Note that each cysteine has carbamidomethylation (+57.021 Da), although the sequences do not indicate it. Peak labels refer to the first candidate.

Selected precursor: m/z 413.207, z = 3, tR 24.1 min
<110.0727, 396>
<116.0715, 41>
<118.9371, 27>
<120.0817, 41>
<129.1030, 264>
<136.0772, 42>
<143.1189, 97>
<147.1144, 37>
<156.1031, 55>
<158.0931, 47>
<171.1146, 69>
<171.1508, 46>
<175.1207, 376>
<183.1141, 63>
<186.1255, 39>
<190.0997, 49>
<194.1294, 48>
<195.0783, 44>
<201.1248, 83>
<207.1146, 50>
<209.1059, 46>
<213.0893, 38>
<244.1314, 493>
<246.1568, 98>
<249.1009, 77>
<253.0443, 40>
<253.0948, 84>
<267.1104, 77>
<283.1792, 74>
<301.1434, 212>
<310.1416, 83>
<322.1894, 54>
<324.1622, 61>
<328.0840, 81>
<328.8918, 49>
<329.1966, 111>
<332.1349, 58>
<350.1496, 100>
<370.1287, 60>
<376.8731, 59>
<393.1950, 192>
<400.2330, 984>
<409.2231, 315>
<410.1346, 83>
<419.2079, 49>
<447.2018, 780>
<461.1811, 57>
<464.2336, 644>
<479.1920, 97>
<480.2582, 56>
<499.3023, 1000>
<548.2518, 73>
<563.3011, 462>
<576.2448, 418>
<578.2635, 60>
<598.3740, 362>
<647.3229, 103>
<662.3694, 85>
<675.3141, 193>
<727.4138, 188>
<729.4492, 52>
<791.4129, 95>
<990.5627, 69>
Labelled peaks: {"175.1207": "y1+ +R", "246.1568": "y2+ +A", "393.1950": "y3+ +M[+15.9949]", "464.2336": "y4+ +A", "563.3011": "y5+ +V", "662.3694": "y6+ +V", "791.4129": "y7+ +E", "310.1416": "b3+ +PPD", "447.2018": "b4+ +H", "576.2448": "b5+ +E", "675.3141": "b6+ +V", "158.0931": "y1-NH3+", "329.1966": "y3-CH4SO+", "400.2330": "y4-CH4SO+", "499.3023": "y5-CH4SO+", "598.3740": "y6-CH4SO+", "727.4138": "y7-CH4SO+", "419.2079": "a4+", "548.2518": "a5+", "647.3229": "a6+", "350.1496": "int. PDH", "479.1920": "int. PDHE", "578.2635": "int. PDHEV", "110.0727": "Imm-H"}
Top hit: PPDHEVVAM[+15.9949]AR (99%)
Modified residues: oxidation on M9
Chemical formula: C52H84N16O17S
Calculated mass: 1236.5921 Da
Intensity explained: 68%
Bond coverage: 8 of 10
Neutral mass: 1236.599 Da

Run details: Species of origin: Homo sapiens. Method used for fragmentation: HCD.